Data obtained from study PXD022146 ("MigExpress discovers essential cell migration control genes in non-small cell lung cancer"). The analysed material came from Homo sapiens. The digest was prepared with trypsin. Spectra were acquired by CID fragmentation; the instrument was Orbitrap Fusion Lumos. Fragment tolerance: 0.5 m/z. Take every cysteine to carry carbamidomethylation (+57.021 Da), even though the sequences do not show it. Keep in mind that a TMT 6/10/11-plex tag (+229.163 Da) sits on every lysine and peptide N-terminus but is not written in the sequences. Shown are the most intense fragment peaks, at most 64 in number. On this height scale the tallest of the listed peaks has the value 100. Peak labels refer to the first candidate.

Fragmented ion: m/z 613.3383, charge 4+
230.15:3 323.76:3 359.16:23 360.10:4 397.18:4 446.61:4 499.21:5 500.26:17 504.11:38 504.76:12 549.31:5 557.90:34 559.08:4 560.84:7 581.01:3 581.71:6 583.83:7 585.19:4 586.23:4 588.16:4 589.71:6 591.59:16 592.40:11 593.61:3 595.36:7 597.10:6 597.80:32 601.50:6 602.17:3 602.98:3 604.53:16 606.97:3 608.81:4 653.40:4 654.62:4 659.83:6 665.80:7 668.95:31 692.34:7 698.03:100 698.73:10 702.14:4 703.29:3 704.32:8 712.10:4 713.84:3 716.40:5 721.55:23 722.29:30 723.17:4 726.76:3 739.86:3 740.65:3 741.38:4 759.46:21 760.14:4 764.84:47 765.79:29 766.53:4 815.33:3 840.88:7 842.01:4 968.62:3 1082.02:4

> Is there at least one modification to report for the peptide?
No.

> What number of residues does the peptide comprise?
18 amino acid residues.

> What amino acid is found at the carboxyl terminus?
The residue is arginine (R).

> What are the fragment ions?
y3 +ALR at 359.16, y5 +ND at 588.16, y10++ at 557.90, y12++ +SE at 665.80, y13++ +L at 722.29, b5++ at 504.11, b7++ +LS at 604.53, b8++ +E at 668.95, b9++ +A at 704.32, b15+++ at 698.03, b16++ +A at 1082.02, b17+++ +L at 759.46, y3 isotope at 360.10

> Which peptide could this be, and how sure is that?
- SKFADLSEAANRNNDALR | 0.99

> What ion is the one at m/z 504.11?
Ion: b5++. m/z: 504.11. Corresponds to the first 5 residues (SKFAD), charge 2+.

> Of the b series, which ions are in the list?
b5, b7, b8, b9, b15, b16 and b17.